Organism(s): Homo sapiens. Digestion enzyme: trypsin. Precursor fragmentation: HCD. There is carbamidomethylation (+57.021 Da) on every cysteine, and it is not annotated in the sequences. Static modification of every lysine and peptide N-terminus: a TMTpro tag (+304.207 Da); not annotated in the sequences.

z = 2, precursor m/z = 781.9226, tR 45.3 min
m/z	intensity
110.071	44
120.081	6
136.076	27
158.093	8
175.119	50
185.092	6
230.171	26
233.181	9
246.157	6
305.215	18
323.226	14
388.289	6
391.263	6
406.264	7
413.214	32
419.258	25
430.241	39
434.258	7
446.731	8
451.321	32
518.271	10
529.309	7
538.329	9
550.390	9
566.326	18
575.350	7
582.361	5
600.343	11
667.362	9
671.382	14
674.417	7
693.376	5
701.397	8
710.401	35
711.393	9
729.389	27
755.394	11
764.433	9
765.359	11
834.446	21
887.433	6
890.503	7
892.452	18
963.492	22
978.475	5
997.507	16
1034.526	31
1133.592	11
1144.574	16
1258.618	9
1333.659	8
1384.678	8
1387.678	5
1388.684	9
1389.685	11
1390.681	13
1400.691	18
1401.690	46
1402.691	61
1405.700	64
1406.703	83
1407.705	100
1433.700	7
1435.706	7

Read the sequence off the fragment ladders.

Taking the precursor at m/z 781.9226 with its charge of 2+, we get a neutral mass of 1561.831 Da.

Starting from water plus a proton (19.018), the y series reads from the C-terminus:
y1 175.119: +156.101 = R
y2 246.157: +71.038 = A
y4 430.241: +184.084 = a gap that fits P + S (order open)
y5 529.309: +99.068 = V
y6 600.343: +71.034 = A
y7 671.382: +71.039 = A
y8 834.446: +163.064 = Y
y9 997.507: +163.061 = Y
y10 1144.574: +147.067 = F
Spacing between the final y ion and MH+: 418.26 = N with the terminal +304.21

Reading the b ions from the N-terminus, with a proton (1.007) as the start:
b1 419.258: +418.251 = N with the terminal +304.21
b2 566.326: +147.068 = F
b3 729.389: +163.063 = Y
b4 892.452: +163.063 = Y
b5 963.492: +71.040 = A
b6 1034.526: +71.034 = A
b7 1133.592: +99.066 = V

Together the steps give NFYYAAV<gap 184.084>AR, with each open stretch written as its mass.

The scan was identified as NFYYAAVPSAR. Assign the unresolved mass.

- PS: calculated 184.085, observed 184.084
The peptide's calculated mass is 1561.821 Da.

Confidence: 90%
Marked peaks: 175.119 is y1, 430.241 is y4, 413.214 is y4-NH3, 1034.526 is b6, 136.076 is immonium Y, 729.389 is b3, 419.258 is b1, 963.492 is b5, 834.446 is y8, 892.452 is b4, 305.215 is cleaved tag, 566.326 is b2, 1144.574 is y10, 997.507 is y9, 671.382 is y7, 1133.592 is b7, 600.343 is y6, 538.329 is a2, 158.093 is y1-NH3, 701.397 is a3, 529.309 is y5, 391.263 is a1, 120.081 is immonium F, 246.157 is y2